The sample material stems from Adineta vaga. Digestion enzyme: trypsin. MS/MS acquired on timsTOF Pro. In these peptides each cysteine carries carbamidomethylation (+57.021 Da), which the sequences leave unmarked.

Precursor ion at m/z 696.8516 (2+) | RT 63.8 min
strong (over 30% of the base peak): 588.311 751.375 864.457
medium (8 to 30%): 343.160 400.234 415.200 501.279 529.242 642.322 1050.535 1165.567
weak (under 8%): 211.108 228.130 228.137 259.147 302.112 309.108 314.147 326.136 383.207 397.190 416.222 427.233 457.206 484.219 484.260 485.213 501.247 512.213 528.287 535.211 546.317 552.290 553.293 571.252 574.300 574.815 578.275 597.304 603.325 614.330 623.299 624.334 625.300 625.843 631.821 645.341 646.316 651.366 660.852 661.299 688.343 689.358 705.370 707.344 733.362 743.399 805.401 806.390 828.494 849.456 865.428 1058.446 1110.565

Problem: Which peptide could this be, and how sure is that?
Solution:
1. NLDWLYSTPAGR, 0.99

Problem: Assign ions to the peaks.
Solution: b(2)-NH3 211.11 | b(2) 228.14 | int(DW) 302.11 | b(3)-NH3 326.14 | b(3) 343.16 | y(4)-NH3 383.21 | y(4) 400.23 | int(LDW) 415.20 | y(5)-NH3 484.26 | a(4) 501.25 | y(5) 501.28 | b(4)-NH3 512.21 | b(4) 529.24 | y(6) 588.31 | a(5) 614.33 | b(5)-NH3 625.30 | b(5) 642.32 | prec-NH3++ 688.34 | y(7)-H2O 733.36 | y(7) 751.38 | b(6) 805.40 | y(8) 864.46 | y(9) 1050.54 | y(10) 1165.57

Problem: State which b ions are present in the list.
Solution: b2, b3, b4, b5 and b6.

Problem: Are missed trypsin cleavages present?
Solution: The peptide contains none.